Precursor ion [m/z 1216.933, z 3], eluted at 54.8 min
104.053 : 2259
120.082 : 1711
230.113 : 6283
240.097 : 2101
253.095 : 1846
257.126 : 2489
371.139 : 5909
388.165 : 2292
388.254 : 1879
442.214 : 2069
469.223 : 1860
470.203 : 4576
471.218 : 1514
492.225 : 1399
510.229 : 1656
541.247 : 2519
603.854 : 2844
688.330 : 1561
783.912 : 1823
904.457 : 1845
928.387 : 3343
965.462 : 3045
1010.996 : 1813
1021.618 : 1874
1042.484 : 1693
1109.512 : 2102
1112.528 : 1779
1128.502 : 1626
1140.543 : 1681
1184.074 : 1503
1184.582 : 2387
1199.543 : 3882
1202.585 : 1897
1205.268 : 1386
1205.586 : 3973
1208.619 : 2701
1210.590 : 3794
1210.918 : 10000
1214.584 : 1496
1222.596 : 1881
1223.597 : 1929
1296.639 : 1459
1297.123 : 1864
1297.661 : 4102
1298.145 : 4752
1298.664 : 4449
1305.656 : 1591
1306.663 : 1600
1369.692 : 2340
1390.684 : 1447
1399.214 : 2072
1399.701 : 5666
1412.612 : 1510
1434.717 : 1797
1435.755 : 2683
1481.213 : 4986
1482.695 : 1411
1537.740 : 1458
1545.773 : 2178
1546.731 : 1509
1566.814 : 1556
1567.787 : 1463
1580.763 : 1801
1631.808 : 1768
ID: HDGSILDNLGSLFGGGVDDNVMNDGQGILNHVLGAK [0.90]
Molecular formula: C155H246N46O54S; Backbone bonds with an ion: 12 of 35; Protein match: DUF937 domain-containing protein (Celly_2992, F0RCS7); Taxon: Cellulophaga lytica
Interpreted peaks:
104.053 : 2259 imm(M)
120.082 : 1711 imm(F)
230.113 : 6283 unassigned
240.097 : 2101 unassigned
253.095 : 1846 b2
257.126 : 2489 unassigned
371.139 : 5909 unassigned
388.165 : 2292 unassigned
388.254 : 1879 y4
442.214 : 2069 unassigned
469.223 : 1860 unassigned
470.203 : 4576 unassigned
471.218 : 1514 unassigned
492.225 : 1399 b5-H2O
510.229 : 1656 b5
541.247 : 2519 unassigned
603.854 : 2844 y12²⁺
688.330 : 1561 unassigned
783.912 : 1823 y15²⁺
904.457 : 1845 unassigned
928.387 : 3343 unassigned
965.462 : 3045 b9
1010.996 : 1813 unassigned
1021.618 : 1874 y10
1042.484 : 1693 unassigned
1109.512 : 2102 b11
1112.528 : 1779 unassigned
1128.502 : 1626 unassigned
1140.543 : 1681 y23²⁺
1184.074 : 1503 unassigned
1184.582 : 2387 unassigned
1199.543 : 3882 unassigned
1202.585 : 1897 unassigned
1205.268 : 1386 unassigned
1205.586 : 3973 b12-NH3
1208.619 : 2701 unassigned
1210.590 : 3794 unassigned
1210.918 : 10000 parent-H2O³⁺
1214.584 : 1496 unassigned
1222.596 : 1881 b12
1223.597 : 1929 b12 iso1
1296.639 : 1459 unassigned
1297.123 : 1864 unassigned
1297.661 : 4102 unassigned
1298.145 : 4752 unassigned
1298.664 : 4449 unassigned
1305.656 : 1591 y26-NH3²⁺
1306.663 : 1600 unassigned
1369.692 : 2340 b13
1390.684 : 1447 y28-NH3²⁺
1399.214 : 2072 y28²⁺
1399.701 : 5666 unassigned
1412.612 : 1510 unassigned
1434.717 : 1797 unassigned
1435.755 : 2683 y14
1481.213 : 4986 unassigned
1482.695 : 1411 unassigned
1537.740 : 1458 unassigned
1545.773 : 2178 unassigned
1546.731 : 1509 unassigned
1566.814 : 1556 y15
1567.787 : 1463 unassigned
1580.763 : 1801 unassigned
1631.808 : 1768 unassigned

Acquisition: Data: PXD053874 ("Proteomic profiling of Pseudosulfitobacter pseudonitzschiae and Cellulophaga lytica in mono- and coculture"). The study covers Cellulophaga lytica and Pseudosulfitobacter pseudonitzschiae. Conditions of this sample: material: cells from agar colonies; medium: RMAR agar (1.2% agar). Proteolytic enzyme: trypsin. Acquisition details: instrument Orbitrap Exploris 480, fragmentation HCD.